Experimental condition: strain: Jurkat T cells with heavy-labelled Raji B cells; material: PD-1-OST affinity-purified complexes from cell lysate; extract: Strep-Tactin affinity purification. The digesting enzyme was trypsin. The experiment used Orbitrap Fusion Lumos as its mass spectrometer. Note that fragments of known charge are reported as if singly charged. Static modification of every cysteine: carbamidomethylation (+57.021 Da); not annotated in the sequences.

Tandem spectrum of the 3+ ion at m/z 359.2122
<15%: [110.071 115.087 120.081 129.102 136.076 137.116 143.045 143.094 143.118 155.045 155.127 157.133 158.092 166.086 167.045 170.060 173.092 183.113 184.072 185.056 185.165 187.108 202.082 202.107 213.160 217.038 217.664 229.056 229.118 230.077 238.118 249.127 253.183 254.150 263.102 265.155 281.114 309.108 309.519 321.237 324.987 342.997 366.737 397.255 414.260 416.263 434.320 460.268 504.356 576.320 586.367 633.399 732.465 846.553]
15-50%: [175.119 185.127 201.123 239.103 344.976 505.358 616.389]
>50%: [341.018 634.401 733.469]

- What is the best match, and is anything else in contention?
  NDLVEALK(+8.01)R(+10.01) [99%]

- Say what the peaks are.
  185.127 [y1+] | 185.165 [LV-CO internal] | 201.123 [DL-CO internal] | 202.082 [a2+] | 213.160 [LV internal] | 217.664 [y3++] | 229.118 [DL internal] | 230.077 [b2+] | 253.183 [y4++] | 321.237 [y2+] | 434.320 [y3+] | 505.358 [y4+] | 616.389 [y5-H2O+] | 634.401 [y5+] | 733.469 [y6+] | 846.553 [y7+]

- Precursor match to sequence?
  m/z calculated: 359.2124. Resulting error: -0.4 ppm.

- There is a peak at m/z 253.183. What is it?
  For m/z 253.183, the assignment is y4++: the last 4 residues (ALKR), charge 2+.

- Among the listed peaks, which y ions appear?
  y1, y2, y3, y4, y5, y6 and y7.

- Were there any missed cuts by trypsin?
  Missed sites: 0.